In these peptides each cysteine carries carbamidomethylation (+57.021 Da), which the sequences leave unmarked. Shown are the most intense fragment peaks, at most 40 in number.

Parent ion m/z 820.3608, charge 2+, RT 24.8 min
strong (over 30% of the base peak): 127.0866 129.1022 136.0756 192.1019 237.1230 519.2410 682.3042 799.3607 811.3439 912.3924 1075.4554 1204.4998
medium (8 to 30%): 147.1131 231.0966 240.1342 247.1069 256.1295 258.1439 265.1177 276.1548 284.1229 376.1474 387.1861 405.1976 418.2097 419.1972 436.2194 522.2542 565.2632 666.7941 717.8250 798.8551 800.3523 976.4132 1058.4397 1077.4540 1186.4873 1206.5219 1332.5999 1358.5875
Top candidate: (carb)-YTKEYTEYNEEK
Conf.: 0.99
PTMs: carbamylation on the N-terminus
Calculated mass: 1638.7049 Da
Share of listed intensity explained: 73%
Observed mass: 1638.707 Da
Explained peaks:
1075.4554  y8
912.3924  y7
1204.4998  y9
136.0756  imm. Y
237.1230  internal-YT-CO
811.3439  y6
129.1022  y1-H2O
682.3042  y5
519.2410  y4
265.1177  internal-YT
418.2097  b3-H2O
436.2194  b3
258.1439  y2-H2O
247.1069  internal-YT-H2O
276.1548  y2
1186.4873  y9-H2O
666.7941  y10++
565.2632  b4
147.1131  y1
419.1972  b3-NH3
1332.5999  y10
405.1976  y3
522.2542  internal-TKEY
387.1861  y3-H2O
1058.4397  y8-NH3
231.0966  internal-TE

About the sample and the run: The sample comes from Homo sapiens. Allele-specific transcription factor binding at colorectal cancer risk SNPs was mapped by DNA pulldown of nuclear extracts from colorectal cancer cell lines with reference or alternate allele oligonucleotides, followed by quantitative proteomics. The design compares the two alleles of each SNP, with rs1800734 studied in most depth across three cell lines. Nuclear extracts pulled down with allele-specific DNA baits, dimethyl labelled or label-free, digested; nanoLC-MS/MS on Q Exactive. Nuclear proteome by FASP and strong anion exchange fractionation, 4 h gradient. Conditions of this sample: strain: LoVo. Proteins were subjected to digestion with trypsin. Precursor fragmentation: HCD.